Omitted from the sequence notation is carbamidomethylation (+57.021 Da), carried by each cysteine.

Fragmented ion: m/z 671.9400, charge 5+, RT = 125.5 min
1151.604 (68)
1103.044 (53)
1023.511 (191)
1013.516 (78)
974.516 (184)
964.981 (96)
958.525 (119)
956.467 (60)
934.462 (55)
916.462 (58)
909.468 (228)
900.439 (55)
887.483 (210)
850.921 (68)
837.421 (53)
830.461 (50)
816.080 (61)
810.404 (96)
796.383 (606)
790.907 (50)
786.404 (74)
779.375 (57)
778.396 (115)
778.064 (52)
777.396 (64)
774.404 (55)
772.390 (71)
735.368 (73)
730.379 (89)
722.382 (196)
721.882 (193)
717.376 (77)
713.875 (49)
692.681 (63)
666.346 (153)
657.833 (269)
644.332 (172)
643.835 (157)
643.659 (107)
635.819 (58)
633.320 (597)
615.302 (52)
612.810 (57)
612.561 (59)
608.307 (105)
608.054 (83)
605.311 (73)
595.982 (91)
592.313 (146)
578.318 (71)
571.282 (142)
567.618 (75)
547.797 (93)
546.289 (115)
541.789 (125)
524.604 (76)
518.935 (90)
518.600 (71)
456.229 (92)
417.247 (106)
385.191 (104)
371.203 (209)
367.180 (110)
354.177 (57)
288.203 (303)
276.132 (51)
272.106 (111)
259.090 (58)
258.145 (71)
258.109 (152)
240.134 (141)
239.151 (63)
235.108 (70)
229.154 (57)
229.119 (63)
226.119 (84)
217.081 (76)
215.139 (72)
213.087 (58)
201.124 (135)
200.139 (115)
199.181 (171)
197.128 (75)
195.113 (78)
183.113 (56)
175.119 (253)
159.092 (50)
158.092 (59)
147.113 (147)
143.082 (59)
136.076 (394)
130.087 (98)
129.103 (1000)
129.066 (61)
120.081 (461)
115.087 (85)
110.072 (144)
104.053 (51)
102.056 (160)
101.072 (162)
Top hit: RVDAENRLQTMKEELDFQKNIYSEELR picked at isotope +1
Posterior probability: 0.85
Competing matches: none
Modifications: none | Formula: C143H232N42O49S | Monoisotopic mass: 3353.6674 Da | Intensity explained: 54% | Bonds covered: 20 of 26 | Measured neutral mass: 3354.664 Da (M+1 peak) | Stretches of unproven order: R1-D3, A4-E5, N6-Q9
Ion assignments:
101.072 immonium Q
102.056 immonium E
104.053 immonium M
120.081 b2-NH3^2+
136.076 immonium Y
158.092 y1-NH3
175.119 y1
201.124 int LD-CO
217.081 int SE
229.119 int LD
239.151 b2-NH3
240.134 int KE-H2O
258.145 int KE
276.132 int FQ
288.203 y2
354.177 b3-NH3
371.203 b3
417.247 y3
524.604 b13^3+
541.789 b9^2+
546.289 y4
567.618 b14^3+
571.282 b5
592.313 b10^2+
605.311 b15^3+
633.320 y5
643.659 b16^3+
657.833 b11^2+
692.681 b17^3+
713.875 y11^2+
721.882 b12^2+
722.382 b12^2+ M+1
735.368 b18^3+
777.396 b13-H2O^2+
778.064 b19^3+
778.396 b19^3+ M+1
786.404 b13^2+
796.383 y6
816.080 b20^3+
850.921 b14^2+
909.468 y7
956.467 b16-NH3^2+
964.981 b16^2+
1023.511 y8
1151.604 y9

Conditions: The sample under study is from Homo sapiens. Experimental condition: material: peripheral blood mononuclear cells; treatment: untreated control; extract: nuclear proteins; method: Q Exactive LC-MS/MS. Peptides were generated by digestion with trypsin. Ions fragmented via HCD.